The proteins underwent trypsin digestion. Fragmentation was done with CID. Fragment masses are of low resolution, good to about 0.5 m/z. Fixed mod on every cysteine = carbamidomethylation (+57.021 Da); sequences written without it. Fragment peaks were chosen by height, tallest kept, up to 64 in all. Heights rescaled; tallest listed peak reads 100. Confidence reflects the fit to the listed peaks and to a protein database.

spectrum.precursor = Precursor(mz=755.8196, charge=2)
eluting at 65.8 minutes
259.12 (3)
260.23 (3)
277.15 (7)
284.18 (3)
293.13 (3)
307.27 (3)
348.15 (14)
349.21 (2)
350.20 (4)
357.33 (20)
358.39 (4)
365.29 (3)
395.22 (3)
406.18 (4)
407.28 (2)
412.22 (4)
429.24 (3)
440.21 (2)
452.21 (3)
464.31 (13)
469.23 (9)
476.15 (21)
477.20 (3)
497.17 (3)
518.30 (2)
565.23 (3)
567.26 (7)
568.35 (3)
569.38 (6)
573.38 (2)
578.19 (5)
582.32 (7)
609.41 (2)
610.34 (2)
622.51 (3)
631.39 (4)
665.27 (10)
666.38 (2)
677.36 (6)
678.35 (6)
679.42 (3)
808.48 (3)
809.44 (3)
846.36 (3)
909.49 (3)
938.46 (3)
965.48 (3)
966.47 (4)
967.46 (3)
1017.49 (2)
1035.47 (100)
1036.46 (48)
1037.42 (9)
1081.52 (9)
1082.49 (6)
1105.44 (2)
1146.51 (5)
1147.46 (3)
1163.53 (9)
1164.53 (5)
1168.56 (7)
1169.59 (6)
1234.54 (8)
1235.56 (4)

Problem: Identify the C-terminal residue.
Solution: Lysine, written K.

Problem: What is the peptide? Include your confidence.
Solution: M[+15.9949]EAQPWSSGDVCK, 99%

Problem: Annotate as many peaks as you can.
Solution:
- y9, 1035.47
- y9 M+1, 1036.46
- b4, 476.15
- b3, 348.15
- y6, 665.27
- y10, 1163.53
- y11, 1234.54
- b2, 277.15
- y10++, 582.32
- y5, 578.19
- y10 M+1, 1164.53
- y10-NH3, 1146.51
- y3, 406.18
- y11 M+1, 1235.56
- b2-H2O, 259.12
- b4 M+1, 477.20
- b7, 846.36
- y2, 307.27
- y8, 938.46
- y10-NH3 M+1, 1147.46
- y6 M+1, 666.38
- y9++, 518.30
- y9-H2O, 1017.49
- b10, 1105.44